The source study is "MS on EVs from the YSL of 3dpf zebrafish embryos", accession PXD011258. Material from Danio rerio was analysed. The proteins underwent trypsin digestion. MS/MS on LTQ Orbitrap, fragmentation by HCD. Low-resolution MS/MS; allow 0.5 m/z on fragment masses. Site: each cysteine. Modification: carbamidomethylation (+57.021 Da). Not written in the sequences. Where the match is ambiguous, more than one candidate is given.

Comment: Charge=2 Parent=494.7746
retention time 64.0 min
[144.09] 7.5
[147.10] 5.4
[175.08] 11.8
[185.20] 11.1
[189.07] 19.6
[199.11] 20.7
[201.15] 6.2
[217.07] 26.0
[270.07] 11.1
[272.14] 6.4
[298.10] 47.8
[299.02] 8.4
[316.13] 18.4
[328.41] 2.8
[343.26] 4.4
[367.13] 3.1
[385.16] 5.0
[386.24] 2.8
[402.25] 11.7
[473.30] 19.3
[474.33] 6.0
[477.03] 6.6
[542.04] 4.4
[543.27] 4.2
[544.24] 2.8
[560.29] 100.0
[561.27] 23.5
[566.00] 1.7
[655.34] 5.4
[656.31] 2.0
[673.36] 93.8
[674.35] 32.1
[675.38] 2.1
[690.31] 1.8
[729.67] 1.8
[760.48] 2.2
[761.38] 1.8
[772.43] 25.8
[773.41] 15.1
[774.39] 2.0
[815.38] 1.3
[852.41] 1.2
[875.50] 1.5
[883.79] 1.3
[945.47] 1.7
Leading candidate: DTVLSALNR [secure]
PTMs: none
Molecular formula: C41H73N13O15
Matched intensity: 83%
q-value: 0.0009
From protein: Programmed cell death 6-interacting protein (pdcd6ip, A0A8M2B6D5)
Peak identities: 175.08 (y1), 189.07 (a2), 199.11 (b2-H2O), 217.07 (b2), 272.14 (y2-NH3), 298.10 (b3-H2O), 316.13 (b3), 385.16 (y3-NH3), 402.25 (y3), 473.30 (y4), 474.33 (y4 M+1), 560.29 (y5), 561.27 (y5 M+1), 655.34 (y6-H2O), 673.36 (y6), 674.35 (y6 M+1), 772.43 (y7), 773.41 (y7 M+1)